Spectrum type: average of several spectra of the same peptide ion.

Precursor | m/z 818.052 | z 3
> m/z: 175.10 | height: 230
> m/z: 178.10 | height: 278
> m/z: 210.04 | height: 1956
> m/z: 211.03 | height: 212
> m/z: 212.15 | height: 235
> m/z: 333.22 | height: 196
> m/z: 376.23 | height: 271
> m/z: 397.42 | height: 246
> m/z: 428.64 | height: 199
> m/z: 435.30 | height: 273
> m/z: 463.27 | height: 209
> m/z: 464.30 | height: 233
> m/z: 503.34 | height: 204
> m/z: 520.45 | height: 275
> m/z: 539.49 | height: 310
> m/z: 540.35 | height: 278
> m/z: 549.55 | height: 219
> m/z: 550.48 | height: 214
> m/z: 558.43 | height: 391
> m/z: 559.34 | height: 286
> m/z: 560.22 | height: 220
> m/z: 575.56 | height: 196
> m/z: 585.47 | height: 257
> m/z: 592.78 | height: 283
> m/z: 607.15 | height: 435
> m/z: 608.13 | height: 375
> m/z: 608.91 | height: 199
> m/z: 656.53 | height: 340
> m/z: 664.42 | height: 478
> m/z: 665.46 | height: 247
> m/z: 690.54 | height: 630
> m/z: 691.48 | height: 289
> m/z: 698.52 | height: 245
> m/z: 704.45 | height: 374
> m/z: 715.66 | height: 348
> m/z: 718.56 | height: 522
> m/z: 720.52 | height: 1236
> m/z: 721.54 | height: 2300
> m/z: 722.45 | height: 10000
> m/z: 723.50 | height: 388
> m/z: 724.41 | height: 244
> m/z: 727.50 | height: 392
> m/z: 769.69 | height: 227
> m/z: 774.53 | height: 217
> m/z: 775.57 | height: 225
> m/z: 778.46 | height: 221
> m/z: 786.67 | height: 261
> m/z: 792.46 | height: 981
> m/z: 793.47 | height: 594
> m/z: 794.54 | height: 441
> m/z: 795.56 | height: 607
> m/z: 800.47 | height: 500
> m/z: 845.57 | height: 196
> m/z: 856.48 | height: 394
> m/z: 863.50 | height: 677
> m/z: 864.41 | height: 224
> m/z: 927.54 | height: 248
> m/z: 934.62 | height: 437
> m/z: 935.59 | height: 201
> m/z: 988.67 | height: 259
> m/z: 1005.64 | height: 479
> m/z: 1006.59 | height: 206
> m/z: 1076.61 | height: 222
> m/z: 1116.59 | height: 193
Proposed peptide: RTQQAAAEASTSSSAAAAAGGSGSGSGR
Probability correct: 99%
Chemical formula: C93H158N36O42
Calculated monoisotopic mass: 2451.1334 Da
Order taken from the database: R1-A5, S10-S14, G21-S22, G25-G27
Explained peaks:
> m/z: 175.10 | height: 230 | ann: y1
> m/z: 178.10 | height: 278 | ann: unassigned
> m/z: 210.04 | height: 1956 | ann: unassigned
> m/z: 211.03 | height: 212 | ann: unassigned
> m/z: 212.15 | height: 235 | ann: unassigned
> m/z: 333.22 | height: 196 | ann: unassigned
> m/z: 376.23 | height: 271 | ann: y4
> m/z: 397.42 | height: 246 | ann: unassigned
> m/z: 428.64 | height: 199 | ann: unassigned
> m/z: 435.30 | height: 273 | ann: unassigned
> m/z: 463.27 | height: 209 | ann: y5
> m/z: 464.30 | height: 233 | ann: unassigned
> m/z: 503.34 | height: 204 | ann: unassigned
> m/z: 520.45 | height: 275 | ann: y6
> m/z: 539.49 | height: 310 | ann: unassigned
> m/z: 540.35 | height: 278 | ann: unassigned
> m/z: 549.55 | height: 219 | ann: unassigned
> m/z: 550.48 | height: 214 | ann: unassigned
> m/z: 558.43 | height: 391 | ann: unassigned
> m/z: 559.34 | height: 286 | ann: unassigned
> m/z: 560.22 | height: 220 | ann: unassigned
> m/z: 575.56 | height: 196 | ann: unassigned
> m/z: 585.47 | height: 257 | ann: b5
> m/z: 592.78 | height: 283 | ann: unassigned
> m/z: 607.15 | height: 435 | ann: unassigned
> m/z: 608.13 | height: 375 | ann: unassigned
> m/z: 608.91 | height: 199 | ann: unassigned
> m/z: 656.53 | height: 340 | ann: b6
> m/z: 664.42 | height: 478 | ann: y8
> m/z: 665.46 | height: 247 | ann: y8 M+1
> m/z: 690.54 | height: 630 | ann: unassigned
> m/z: 691.48 | height: 289 | ann: unassigned
> m/z: 698.52 | height: 245 | ann: unassigned
> m/z: 704.45 | height: 374 | ann: y9-NH3
> m/z: 715.66 | height: 348 | ann: unassigned
> m/z: 718.56 | height: 522 | ann: unassigned
> m/z: 720.52 | height: 1236 | ann: unassigned
> m/z: 721.54 | height: 2300 | ann: y9
> m/z: 722.45 | height: 10000 | ann: unassigned
> m/z: 723.50 | height: 388 | ann: unassigned
> m/z: 724.41 | height: 244 | ann: unassigned
> m/z: 727.50 | height: 392 | ann: b7
> m/z: 769.69 | height: 227 | ann: unassigned
> m/z: 774.53 | height: 217 | ann: y10-H2O
> m/z: 775.57 | height: 225 | ann: unassigned
> m/z: 778.46 | height: 221 | ann: unassigned
> m/z: 786.67 | height: 261 | ann: unassigned
> m/z: 792.46 | height: 981 | ann: y10
> m/z: 793.47 | height: 594 | ann: y10 M+1
> m/z: 794.54 | height: 441 | ann: unassigned
> m/z: 795.56 | height: 607 | ann: b17^2+
> m/z: 800.47 | height: 500 | ann: unassigned
> m/z: 845.57 | height: 196 | ann: unassigned
> m/z: 856.48 | height: 394 | ann: b8
> m/z: 863.50 | height: 677 | ann: unassigned
> m/z: 864.41 | height: 224 | ann: unassigned
> m/z: 927.54 | height: 248 | ann: b9
> m/z: 934.62 | height: 437 | ann: unassigned
> m/z: 935.59 | height: 201 | ann: unassigned
> m/z: 988.67 | height: 259 | ann: unassigned
> m/z: 1005.64 | height: 479 | ann: y13
> m/z: 1006.59 | height: 206 | ann: y13 M+1
> m/z: 1076.61 | height: 222 | ann: y14
> m/z: 1116.59 | height: 193 | ann: unassigned

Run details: The sample was prepared from Zea mays. Peptides were fragmented with HCD. Fragment m/z values are accurate only to about 0.5.